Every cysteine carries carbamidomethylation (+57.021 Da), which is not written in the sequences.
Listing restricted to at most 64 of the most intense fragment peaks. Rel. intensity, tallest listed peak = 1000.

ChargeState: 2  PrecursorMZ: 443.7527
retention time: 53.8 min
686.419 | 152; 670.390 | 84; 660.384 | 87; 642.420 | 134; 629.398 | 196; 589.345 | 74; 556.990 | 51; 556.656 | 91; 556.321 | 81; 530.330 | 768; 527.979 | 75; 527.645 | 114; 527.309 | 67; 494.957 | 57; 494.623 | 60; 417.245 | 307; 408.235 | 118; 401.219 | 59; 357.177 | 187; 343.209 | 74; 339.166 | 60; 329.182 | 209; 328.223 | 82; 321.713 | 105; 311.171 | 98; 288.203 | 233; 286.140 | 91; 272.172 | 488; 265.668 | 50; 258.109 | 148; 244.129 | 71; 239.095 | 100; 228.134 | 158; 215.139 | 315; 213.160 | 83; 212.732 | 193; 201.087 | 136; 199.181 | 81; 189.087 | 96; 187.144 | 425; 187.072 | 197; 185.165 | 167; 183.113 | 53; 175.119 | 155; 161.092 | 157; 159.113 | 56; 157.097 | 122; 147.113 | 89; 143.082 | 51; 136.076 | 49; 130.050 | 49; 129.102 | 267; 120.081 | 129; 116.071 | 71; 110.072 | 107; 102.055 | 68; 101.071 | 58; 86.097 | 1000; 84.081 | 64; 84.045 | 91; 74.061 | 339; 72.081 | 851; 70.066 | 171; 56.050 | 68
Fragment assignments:
175.12: y1
288.20: y2
417.25: y3
530.33: y4
265.67: y4^2
629.40: y5
686.42: y6
408.24: y7^2
201.09: b2
258.11: b3
357.18: b4
339.17: b4-18
329.18: a4
129.10: internal GV-28
157.10: internal GV
185.17: internal VI-28
187.07: internal EG
213.16: internal VI
286.14: internal EGV
72.08: imm(V)
84.05: imm(E-18)
86.10: imm(L/I)
102.06: imm(E)
Peptide: AEGVIEIR, probability 99%
Monoisotopic mass: 885.4920 Da
Backbone bonds with an ion: 7 of 7
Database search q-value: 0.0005

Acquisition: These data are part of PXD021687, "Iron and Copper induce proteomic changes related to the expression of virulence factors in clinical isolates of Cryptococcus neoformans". Sample organism: Cryptococcus neoformans VNI. Recorded for this sample: strain: clinical isolate 2807 (VNI); material: cytoplasmic protein extract of yeast cells; medium: minimal medium. For digestion, trypsin was used. MS instrument: Q Exactive HF.